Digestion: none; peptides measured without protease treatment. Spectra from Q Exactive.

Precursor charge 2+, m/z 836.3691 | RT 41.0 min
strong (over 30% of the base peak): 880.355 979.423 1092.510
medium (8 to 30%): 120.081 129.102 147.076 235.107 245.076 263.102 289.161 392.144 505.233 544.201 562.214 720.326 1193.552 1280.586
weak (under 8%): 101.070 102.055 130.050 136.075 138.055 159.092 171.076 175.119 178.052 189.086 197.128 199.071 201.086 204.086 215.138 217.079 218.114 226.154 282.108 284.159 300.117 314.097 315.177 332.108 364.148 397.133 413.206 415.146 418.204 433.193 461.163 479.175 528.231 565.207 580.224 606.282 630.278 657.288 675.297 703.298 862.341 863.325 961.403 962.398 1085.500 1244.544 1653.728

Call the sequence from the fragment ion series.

The neutral mass of the precursor (m/z 836.3691, 2+) is 1670.724 Da.

y ladder from the C-terminus, baseline water + proton = 19.018:
y1 175.119: +156.101 = R
y ion 289.161: +114.042 = a mass that would fit N, or G + G
y ion 418.204: +129.043 = E
y ion 505.233: +87.029 = S
y ion 606.282: +101.049 = T
y ion 720.326: +114.044 = N
y ion 880.355: +160.029 = C(+57.02)
y ion 979.423: +99.068 = V
y ion 1092.510: +113.087 = L/I
y ion 1193.552: +101.042 = T
y ion 1280.586: +87.034 = S
From the final y ion to the whole peptide (MH+): 391.14 = an unread stretch

Starting from a proton (1.007), the b series reads from the N-terminus:
b2 263.102: +262.095 = a gap, perhaps D + F, or M + M
b3 392.144: +129.042 = E
b4 479.175: +87.031 = S
b5 580.224: +101.049 = T

Sequence with mass gaps: <gap 262.095>ESTLVC[+57.0215]NTSE<gap 114.042>R. I and L are not distinguished.

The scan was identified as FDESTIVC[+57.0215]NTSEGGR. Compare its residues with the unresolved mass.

The gap of 262.095 is FD, calculated 262.095.
The gap of 114.042 is GG, calculated 114.043.
The whole peptide comes to 1670.721 Da, against 1670.724 measured.

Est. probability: 99%
Interpreted peaks: 175.119 is y1; 289.161 is y3; 418.204 is y4; 505.233 is y5; 606.282 is y6; 720.326 is y7; 880.355 is y8; 979.423 is y9; 1092.510 is y10; 1193.552 is y11; 1280.586 is y12; 263.102 is b2; 392.144 is b3; 479.175 is b4; 580.224 is b5; 703.298 is y7-NH3; 862.341 is y8-H2O; 863.325 is y8-NH3; 962.398 is y9-NH3; 461.163 is b4-H2O; 562.214 is b5-H2O; 675.297 is b6-H2O; 235.107 is a2; 364.148 is a3; 171.076 is ST-H2O internal; 189.086 is ST internal; 197.128 is TI-H2O internal; 199.071 is ES-H2O internal; 215.138 is TI internal; 217.079 is ES internal; 245.076 is DE internal; 314.097 is DES-H2O internal; 332.108 is DES internal; 102.055 is immonium E; 120.081 is immonium F